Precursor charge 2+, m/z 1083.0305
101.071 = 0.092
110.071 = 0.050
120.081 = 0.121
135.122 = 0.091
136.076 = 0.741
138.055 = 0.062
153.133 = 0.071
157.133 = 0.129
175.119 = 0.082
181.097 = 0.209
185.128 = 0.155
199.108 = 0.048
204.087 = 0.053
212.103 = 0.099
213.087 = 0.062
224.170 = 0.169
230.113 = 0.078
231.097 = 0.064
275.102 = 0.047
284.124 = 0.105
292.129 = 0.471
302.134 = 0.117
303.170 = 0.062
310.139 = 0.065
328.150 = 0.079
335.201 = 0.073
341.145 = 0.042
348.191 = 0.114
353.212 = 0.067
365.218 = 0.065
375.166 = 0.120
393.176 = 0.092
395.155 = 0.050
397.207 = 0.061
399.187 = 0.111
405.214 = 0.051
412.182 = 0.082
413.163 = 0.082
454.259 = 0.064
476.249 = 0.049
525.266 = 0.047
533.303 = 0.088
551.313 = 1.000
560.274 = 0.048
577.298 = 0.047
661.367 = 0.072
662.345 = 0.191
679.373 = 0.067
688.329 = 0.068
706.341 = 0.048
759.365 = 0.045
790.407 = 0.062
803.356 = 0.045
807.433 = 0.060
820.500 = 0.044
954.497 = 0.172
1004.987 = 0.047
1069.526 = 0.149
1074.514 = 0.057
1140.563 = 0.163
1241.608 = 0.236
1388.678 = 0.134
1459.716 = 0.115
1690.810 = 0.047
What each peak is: y5 at 551.313, imm. Y at 136.076, int YQ at 292.129, y11 at 1241.608, int PT-H2O at 181.097, y6-NH3 at 662.345, y8 at 954.497, y2 at 224.170, y10 at 1140.563, b2 at 185.128, y9 at 1069.526, y12 at 1388.678, a2 at 157.133, imm. F at 120.081, int YQT-H2O at 375.166, int TEA at 302.134, y13 at 1459.716, b3 at 348.191, int PTEA at 399.187, int TEA-H2O at 284.124, int QT-H2O at 212.103, imm. Q at 101.071, int YQT at 393.176, y1-H2O at 135.122, y5-H2O at 533.303, int PTE at 328.150, int QT at 230.113, y3-H2O at 335.201, y6-H2O at 661.367, y1 at 153.133, b6-H2O at 688.329, y3 at 353.212, y6 at 679.373, int PTE-H2O at 310.139, int TE at 231.097, y4 at 454.259, y7-NH3 at 790.407, int TE-H2O at 213.087, y7 at 807.433, p-NH3++ at 1074.514, int LYQ at 405.214, b4 at 476.249, b5-NH3 at 560.274, int PT at 199.108, b6 at 706.341, b5 at 577.298, b7-H2O at 759.365
Candidate: ALYQTEAFTADFQQPTEAK[Label:13C(6)]
Assignment confidence: 99%
Modified residues: a heavy SILAC label on K19 | Formula: C91[13C]6H143N23O33 | Calculated monoisotopic mass: 2164.0420 Da | Precursor mass error: +2.1 ppm | Protein match: Serine protease inhibitor A3K (Serpina3k, P07759) | Residues: 158-176 | Species: Mus musculus

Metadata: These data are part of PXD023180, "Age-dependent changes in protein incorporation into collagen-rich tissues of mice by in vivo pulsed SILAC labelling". The sample comes from Mus musculus. Sample conditions: treatment: pulsed SILAC heavy lysine diet. Protein cleavage by trypsin. Fragmented using HCD.